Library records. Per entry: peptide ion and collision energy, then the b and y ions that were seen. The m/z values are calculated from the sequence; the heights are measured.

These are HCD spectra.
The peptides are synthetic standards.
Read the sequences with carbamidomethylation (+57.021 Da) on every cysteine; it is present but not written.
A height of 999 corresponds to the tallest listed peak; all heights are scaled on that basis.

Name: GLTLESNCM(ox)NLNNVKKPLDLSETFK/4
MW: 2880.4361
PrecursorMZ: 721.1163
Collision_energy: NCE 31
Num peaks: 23
147.11 410 y1
171.11 884 b2
272.16 904 b3
294.18 217 y2
525.28 283 y9²⁺
589.33 194 y10²⁺
611.30 177 y5
653.37 172 y11²⁺
715.36 339 b7
723.03 424 y18³⁺
724.39 354 y6
761.05 204 y19³⁺
790.06 999 y20³⁺
816.95 555 y14²⁺
833.07 470 y21³⁺
839.41 252 y7
870.77 244 y22³⁺
873.49 264 y15²⁺
904.45 268 y23³⁺
930.51 617 y16²⁺
1004.03 288 y17²⁺
1049.55 738 y9
1184.59 229 y20²⁺

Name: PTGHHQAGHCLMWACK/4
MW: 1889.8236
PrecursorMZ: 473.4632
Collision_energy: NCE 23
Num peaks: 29
147.11 111 y1
199.11 57 b2
265.63 132 b5²⁺
282.63 47 y4²⁺
307.14 110 y2
308.48 108 b9³⁺
329.66 155 b6²⁺
361.82 502 b10³⁺
378.18 160 y3
393.19 213 b4
399.52 575 b11³⁺
443.20 191 b12³⁺
454.54 63 y11³⁺
462.22 489 b9²⁺
484.71 263 y7²⁺
500.22 471 y12³⁺
542.23 304 b10²⁺
545.91 81 y13³⁺
564.26 599 y4
564.91 250 y14³⁺
598.60 999 y15³⁺
598.77 187 b11²⁺
617.27 235 y10²⁺
664.29 239 b12²⁺
681.30 90 y11²⁺
695.30 637 y5
792.85 88 b14²⁺
808.38 140 y6
968.42 65 y7

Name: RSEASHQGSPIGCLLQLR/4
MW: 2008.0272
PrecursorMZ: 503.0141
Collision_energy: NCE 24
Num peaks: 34
175.12 66 y1
208.63 14 y3²⁺
265.18 133 y4²⁺
288.20 145 y2
314.15 29 b9³⁺
321.72 76 y5²⁺
346.50 56 b10³⁺
384.19 34 b11³⁺
398.69 19 b7²⁺
401.73 132 y6²⁺
403.20 62 b12³⁺
416.26 572 y3
427.20 15 b8²⁺
430.24 85 y7²⁺
444.22 10 b4
456.54 65 b13³⁺
470.72 744 b9²⁺
519.24 69 b10²⁺
529.35 999 y4
531.93 15 b15³⁺
535.31 17 y9²⁺
575.78 679 b11²⁺
604.29 622 b12²⁺
607.34 15 y11²⁺
642.43 465 y5
668.31 23 b6
684.31 780 b13²⁺
740.85 349 b14²⁺
783.41 8 y14²⁺
796.37 9 b7
797.39 25 b15²⁺
802.46 92 y6
859.48 243 y7
940.42 19 b9

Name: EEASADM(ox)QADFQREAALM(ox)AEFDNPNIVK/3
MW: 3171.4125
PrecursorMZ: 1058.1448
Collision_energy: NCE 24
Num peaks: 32
147.11 234 y1
246.18 580 y2
259.09 306 b2
330.13 396 b3
417.16 133 b4
488.20 200 b5
570.36 513 y5
647.31 253 y11²⁺
684.40 431 y6
703.85 321 y12²⁺
799.43 452 y7
812.83 194 b14²⁺
848.35 191 b15²⁺
878.32 147 b8
883.87 442 b16²⁺
917.46 306 y16²⁺
940.41 306 b17²⁺
946.50 819 y8
981.49 226 y17²⁺
1013.93 289 b18²⁺
1055.03 162 y18²⁺
1075.54 715 y9
1112.54 704 y19²⁺
1146.58 958 y10
1148.06 425 y20²⁺
1212.09 183 y21²⁺
1285.60 172 y22²⁺
1293.61 999 y11
1343.12 259 y23²⁺
1378.64 173 y24²⁺
1406.70 391 y12
1477.74 173 y13

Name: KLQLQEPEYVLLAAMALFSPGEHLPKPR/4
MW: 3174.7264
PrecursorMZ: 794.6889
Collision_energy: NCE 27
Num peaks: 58
175.12 21 y1
242.19 22 b2
249.16 13 y4²⁺
272.17 65 y2
370.24 41 b3
374.23 11 y6²⁺
400.27 9 y3
438.76 4 y7²⁺
467.27 23 y8²⁺
483.33 73 b4
483.77 35 b8²⁺
497.32 200 y4
515.79 459 y9²⁺
527.29 23 y14³⁺
550.96 18 y15³⁺
559.31 593 y10²⁺
565.30 341 b9²⁺
574.64 18 y16³⁺
610.40 35 y5
611.39 101 b5
612.34 72 y17³⁺
614.83 788 b10²⁺
632.84 999 y11²⁺
650.03 42 y18³⁺
671.37 697 b11²⁺
683.06 10 y19³⁺
689.39 840 y12²⁺
724.90 985 y13²⁺
727.92 459 b12²⁺
737.41 11 y20³⁺
740.43 123 b6
747.46 40 y6
763.43 556 b13²⁺
790.42 847 y14²⁺
798.95 511 b14²⁺
812.78 26 y22³⁺
825.94 807 y15²⁺
837.48 6 b7
861.46 730 y16²⁺
864.47 95 b15²⁺
899.99 113 b16²⁺
918.00 331 y17²⁺
933.53 12 y8
956.53 27 b17²⁺
966.53 88 b8
974.55 157 y18²⁺
1024.08 34 y19²⁺
1030.07 15 b18²⁺
1030.58 101 y9
1105.61 12 y20²⁺
1117.61 54 y10
1129.59 101 b9
1218.66 9 y22²⁺
1228.66 161 b10
1264.68 37 y11
1341.74 89 b11
1377.76 8 y12
1454.83 13 b12